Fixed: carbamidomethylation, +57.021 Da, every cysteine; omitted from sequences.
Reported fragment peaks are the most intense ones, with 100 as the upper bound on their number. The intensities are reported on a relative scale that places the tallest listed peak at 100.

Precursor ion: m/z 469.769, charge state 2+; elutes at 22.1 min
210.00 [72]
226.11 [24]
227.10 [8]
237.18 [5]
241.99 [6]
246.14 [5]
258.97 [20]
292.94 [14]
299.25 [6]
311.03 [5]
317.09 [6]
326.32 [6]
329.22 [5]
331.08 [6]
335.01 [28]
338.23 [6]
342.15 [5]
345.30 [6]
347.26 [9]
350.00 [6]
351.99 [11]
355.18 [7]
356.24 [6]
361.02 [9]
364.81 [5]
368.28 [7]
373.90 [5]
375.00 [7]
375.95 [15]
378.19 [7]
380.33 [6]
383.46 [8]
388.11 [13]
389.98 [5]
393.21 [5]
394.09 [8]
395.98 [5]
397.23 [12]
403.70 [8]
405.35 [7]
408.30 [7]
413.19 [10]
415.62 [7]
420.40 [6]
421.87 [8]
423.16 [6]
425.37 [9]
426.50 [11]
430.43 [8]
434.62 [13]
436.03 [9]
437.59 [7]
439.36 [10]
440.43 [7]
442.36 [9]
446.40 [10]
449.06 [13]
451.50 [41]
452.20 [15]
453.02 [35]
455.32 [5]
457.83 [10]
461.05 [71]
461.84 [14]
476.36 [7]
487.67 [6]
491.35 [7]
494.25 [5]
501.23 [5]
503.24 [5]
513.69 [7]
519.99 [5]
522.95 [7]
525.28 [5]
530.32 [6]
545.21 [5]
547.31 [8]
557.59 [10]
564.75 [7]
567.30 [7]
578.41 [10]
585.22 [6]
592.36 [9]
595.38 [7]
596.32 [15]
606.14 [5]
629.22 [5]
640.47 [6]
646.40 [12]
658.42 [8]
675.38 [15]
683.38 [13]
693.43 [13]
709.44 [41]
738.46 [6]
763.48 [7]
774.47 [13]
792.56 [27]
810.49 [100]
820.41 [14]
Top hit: KTNTFTVK
Match confidence: confident, 99%
Modifications: none | Monoisotopic mass: 937.5233 Da | Matched intensity: 29% | Bond coverage: 7 of 7 | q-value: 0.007 | Observed mass: 937.523 Da | Order not shown by the fragments: none
Fragment matches: y2 = 246.14, y3 = 347.26, y4 = 494.25, y5 = 595.38, y6 = 709.44, y7 = 810.49, b5 = 592.36, b6 = 693.43, b7 = 792.56, y4-18 = 476.36, y5-17 = 578.41, b3-18 = 326.32, b6-18 = 675.38, b7-18 = 774.47, precursor-18^2 = 461.05

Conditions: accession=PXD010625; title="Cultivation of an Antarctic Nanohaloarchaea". The sample: run type: fraction series; organism: Candidatus Nanohaloarchaeum antarcticus with Halorubrum lacusprofundi (enrichment co-culture); material: cells (whole cell protein extract); extract: SDS-PAGE gel slice, in-gel trypsin digest; fraction: gel slice above 315 kDa. Enzyme used for proteolysis: trypsin. Data acquired on Orbitrap Fusion Lumos. Expect fragment mass errors of up to 0.5 m/z.